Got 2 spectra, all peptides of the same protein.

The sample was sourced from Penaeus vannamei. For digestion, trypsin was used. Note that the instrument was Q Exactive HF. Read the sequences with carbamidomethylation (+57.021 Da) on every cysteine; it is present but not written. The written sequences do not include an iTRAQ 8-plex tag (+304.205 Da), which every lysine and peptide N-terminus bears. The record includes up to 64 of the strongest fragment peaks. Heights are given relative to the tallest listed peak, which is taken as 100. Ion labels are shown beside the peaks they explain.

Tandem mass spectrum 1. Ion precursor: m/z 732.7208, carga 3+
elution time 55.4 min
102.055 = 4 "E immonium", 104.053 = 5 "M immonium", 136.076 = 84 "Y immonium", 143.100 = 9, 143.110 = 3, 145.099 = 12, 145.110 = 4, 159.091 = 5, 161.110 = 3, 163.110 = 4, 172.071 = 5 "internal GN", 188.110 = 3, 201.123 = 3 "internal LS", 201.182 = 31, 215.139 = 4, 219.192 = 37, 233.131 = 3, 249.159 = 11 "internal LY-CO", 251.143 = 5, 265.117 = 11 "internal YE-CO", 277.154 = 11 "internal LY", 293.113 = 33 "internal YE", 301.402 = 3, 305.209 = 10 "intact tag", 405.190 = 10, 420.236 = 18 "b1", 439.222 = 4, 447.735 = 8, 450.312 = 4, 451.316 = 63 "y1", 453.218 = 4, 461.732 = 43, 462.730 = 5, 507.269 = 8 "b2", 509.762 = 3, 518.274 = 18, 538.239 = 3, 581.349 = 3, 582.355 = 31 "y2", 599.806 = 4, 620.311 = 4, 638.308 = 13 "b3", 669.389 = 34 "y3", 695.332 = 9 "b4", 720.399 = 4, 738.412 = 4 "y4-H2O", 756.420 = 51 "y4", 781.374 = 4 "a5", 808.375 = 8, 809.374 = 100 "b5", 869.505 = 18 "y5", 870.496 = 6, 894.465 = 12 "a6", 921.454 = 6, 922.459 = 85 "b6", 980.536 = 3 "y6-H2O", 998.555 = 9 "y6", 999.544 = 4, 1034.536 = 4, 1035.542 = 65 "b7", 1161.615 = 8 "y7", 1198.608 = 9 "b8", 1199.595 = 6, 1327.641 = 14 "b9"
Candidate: DSMGNILYELSSMK
Est. probability: 0.99

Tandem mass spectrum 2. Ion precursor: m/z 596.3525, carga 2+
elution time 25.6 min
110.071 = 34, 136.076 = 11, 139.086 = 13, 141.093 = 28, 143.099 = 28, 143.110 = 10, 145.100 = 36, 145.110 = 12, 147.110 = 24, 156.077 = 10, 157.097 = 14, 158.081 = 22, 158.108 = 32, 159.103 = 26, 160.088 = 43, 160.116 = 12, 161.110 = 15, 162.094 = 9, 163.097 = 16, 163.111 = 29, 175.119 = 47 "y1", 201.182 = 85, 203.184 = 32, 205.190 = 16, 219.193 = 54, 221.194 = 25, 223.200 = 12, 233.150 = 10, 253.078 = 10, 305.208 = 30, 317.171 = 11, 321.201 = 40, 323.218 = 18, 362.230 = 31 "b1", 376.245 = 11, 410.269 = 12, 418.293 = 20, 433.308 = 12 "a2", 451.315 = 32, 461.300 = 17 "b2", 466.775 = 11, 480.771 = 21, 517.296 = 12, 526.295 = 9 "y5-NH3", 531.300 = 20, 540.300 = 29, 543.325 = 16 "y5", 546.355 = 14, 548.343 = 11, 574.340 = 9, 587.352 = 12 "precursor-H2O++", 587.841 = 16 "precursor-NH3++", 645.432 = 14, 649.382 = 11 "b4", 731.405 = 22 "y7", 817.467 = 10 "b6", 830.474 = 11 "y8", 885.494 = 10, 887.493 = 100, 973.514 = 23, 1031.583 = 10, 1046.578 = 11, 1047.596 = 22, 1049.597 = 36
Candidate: GVSTPALSR
Est. probability: 0.99

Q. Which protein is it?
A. H(+)-transporting two-sector ATPase (C7M84_024581, A0A3R7MHZ7).

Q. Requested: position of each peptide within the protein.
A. GVSTPALSR (88-96), DSMGNILYELSSMK (539-552).

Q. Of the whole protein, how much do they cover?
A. Out of 584 residues, 23; that is 4%.